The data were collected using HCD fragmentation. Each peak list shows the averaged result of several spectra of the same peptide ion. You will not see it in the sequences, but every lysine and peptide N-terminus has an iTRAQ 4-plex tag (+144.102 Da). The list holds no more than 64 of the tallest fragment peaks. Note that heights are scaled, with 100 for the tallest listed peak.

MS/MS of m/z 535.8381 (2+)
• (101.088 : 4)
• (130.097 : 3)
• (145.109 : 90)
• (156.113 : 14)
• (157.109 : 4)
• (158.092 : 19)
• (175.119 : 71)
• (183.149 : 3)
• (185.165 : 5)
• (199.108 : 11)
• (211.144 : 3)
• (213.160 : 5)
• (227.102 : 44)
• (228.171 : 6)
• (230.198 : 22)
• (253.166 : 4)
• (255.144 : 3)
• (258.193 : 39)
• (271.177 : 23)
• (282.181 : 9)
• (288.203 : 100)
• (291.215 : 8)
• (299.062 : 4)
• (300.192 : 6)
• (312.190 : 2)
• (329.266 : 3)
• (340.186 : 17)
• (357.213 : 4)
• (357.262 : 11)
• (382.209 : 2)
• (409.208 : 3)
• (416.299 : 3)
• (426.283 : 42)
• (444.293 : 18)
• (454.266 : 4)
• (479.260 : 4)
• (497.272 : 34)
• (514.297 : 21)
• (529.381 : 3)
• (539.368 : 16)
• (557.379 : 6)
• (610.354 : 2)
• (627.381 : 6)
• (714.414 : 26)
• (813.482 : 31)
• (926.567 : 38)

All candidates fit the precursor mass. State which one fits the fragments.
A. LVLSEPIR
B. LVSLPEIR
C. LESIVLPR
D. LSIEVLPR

B. b and y ions with a match: 8 for A, 10 for B, 3 for C and 3 for D.

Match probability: 99%
Peaks accounted for:
* 288.203 = y2
* 145.109 = cleaved tag
* 175.119 = y1
* 227.102 = internal PE
* 426.283 = b3-H2O
* 258.193 = b1
* 497.272 = y4-NH3
* 813.482 = y7
* 714.414 = y6
* 271.177 = y2-NH3
* 230.198 = a1
* 514.297 = y4
* 158.092 = y1-NH3
* 444.293 = b3
* 340.186 = internal LPE
* 539.368 = b4-H2O
* 199.108 = internal PE-CO
* 357.262 = b2
* 282.181 = internal VSL-H2O
* 300.192 = internal VSL
* 627.381 = y5
* 557.379 = b4
* 157.109 = y1-H2O
* 183.149 = internal LP-CO
* 416.299 = a3
* 211.144 = internal LP
* 329.266 = a2
* 529.381 = a4
* 610.354 = y5-NH3